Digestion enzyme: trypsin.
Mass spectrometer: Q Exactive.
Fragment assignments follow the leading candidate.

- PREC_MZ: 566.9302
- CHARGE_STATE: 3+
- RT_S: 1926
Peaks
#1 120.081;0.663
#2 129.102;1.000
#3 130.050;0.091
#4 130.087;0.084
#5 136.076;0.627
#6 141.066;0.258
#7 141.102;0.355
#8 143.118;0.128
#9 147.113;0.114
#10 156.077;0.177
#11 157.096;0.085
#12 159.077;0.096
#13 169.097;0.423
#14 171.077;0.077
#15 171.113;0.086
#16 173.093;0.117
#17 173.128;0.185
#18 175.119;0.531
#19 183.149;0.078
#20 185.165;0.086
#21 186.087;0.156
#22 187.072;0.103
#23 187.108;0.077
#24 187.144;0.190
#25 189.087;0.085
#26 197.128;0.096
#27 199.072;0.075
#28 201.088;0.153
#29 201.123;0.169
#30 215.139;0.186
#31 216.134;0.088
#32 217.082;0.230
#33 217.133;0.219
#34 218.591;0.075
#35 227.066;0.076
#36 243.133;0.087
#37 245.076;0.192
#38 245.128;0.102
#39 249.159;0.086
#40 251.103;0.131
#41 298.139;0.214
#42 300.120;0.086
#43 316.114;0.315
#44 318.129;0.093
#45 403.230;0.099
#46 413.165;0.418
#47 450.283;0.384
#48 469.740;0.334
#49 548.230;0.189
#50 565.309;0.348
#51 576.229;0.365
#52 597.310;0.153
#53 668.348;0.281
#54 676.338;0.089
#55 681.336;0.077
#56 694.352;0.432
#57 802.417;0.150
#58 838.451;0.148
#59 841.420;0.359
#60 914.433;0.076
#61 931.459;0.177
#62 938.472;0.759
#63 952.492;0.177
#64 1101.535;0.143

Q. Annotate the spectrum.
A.
175.119: y(1)
450.283: y(3)
565.309: y(4)
694.352: y(5)
841.420: y(6)
938.472: y(7)
469.740: y(7)++
1101.535: y(8)
186.087: b(3)
217.133: y(3)-NH3++
676.338: y(5)-H2O
298.139: internal PAE
316.114: internal AED
413.165: internal PAED
576.229: internal PAEDY
120.081: immonium F
136.076: immonium Y

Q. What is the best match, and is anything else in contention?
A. GGAPAEDYPFEDFKR [99%]

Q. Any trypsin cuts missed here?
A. 1, after K14.